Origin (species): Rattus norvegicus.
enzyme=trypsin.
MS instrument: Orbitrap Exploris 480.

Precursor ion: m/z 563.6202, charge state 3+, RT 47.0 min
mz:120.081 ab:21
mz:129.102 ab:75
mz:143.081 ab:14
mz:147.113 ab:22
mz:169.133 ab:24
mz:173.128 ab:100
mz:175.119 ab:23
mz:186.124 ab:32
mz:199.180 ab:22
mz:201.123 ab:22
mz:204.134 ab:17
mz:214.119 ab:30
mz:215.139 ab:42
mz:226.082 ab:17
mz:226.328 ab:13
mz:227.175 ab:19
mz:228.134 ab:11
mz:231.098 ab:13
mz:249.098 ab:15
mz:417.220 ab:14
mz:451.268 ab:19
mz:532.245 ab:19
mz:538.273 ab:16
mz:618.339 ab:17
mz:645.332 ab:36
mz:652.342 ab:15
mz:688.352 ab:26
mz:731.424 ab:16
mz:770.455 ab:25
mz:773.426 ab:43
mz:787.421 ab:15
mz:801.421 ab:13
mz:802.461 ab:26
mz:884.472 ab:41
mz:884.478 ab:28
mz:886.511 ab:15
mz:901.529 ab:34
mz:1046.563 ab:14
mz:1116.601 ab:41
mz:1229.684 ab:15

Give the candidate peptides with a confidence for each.
ENDTLTEIKIDNQR (confident)

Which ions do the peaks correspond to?
y1 at 175.119, b2-H2O at 226.082, y3 at 417.220, y4 at 532.245, y5 at 645.332, y6 at 773.426, y7 at 886.511, y9 at 1116.601, y10 at 1229.684

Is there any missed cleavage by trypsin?
It contains 1, located after K9.

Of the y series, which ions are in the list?
y1, y3, y4, y5, y6, y7, y9 and y10.

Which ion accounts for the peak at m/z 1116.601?
For m/z 1116.601, the assignment is y9: the last 9 residues (TEIKIDNQR), charge 1+.